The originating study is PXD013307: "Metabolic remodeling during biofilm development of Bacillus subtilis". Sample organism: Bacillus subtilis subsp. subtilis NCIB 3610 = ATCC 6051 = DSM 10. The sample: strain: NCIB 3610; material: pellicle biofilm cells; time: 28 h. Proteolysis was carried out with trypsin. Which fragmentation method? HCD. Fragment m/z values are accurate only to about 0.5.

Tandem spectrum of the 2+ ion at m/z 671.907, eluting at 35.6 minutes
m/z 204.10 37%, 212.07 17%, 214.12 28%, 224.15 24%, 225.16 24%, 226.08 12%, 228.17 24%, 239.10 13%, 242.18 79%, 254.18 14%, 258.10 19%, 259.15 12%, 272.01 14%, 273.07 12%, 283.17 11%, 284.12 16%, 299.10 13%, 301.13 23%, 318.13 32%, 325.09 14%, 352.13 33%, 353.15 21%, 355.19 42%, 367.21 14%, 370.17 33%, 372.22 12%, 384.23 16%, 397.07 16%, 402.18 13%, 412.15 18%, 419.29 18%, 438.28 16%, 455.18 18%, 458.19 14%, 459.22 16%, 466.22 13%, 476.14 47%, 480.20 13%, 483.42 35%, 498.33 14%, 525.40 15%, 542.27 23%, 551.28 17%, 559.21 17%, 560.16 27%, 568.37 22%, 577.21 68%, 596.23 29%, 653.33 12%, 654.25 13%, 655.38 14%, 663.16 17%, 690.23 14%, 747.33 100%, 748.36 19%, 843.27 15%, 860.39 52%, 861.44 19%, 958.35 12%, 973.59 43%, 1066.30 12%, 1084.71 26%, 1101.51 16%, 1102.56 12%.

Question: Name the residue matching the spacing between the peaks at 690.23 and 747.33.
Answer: Between the peaks lies a gap of 57.10, matching glycine (G), for which the residue mass is 57.02.

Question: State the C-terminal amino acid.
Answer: Lysine (K).

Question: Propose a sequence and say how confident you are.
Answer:
* KLQLIGITGTNGK | 99%

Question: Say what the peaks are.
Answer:
204.10	y2
318.13	y3
419.29	y4
476.14	y5
577.21	y6
690.23	y7
747.33	y8
860.39	y9
973.59	y10
1101.51	y11
551.28	y11^2
242.18	b2
370.17	b3
483.42	b4
596.23	b5
653.33	b6
301.13	y3-NH3
458.19	y5-H2O
559.21	y6-H2O
560.16	y6-NH3
224.15	b2-H2O
225.16	b2-NH3
352.13	b3-H2O
466.22	b4-NH3
214.12	a2
455.18	a4
568.37	a5
748.36	y8 13C
861.44	y9 13C
1102.56	y11 13C

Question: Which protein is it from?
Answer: UDP-N-acetylmuramoyl-L-alanyl-D-glutamate--2,6-diaminopimelate ligase (murE, Q03523), residues 101 to 113.

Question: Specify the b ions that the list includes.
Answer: b2, b3, b4, b5 and b6.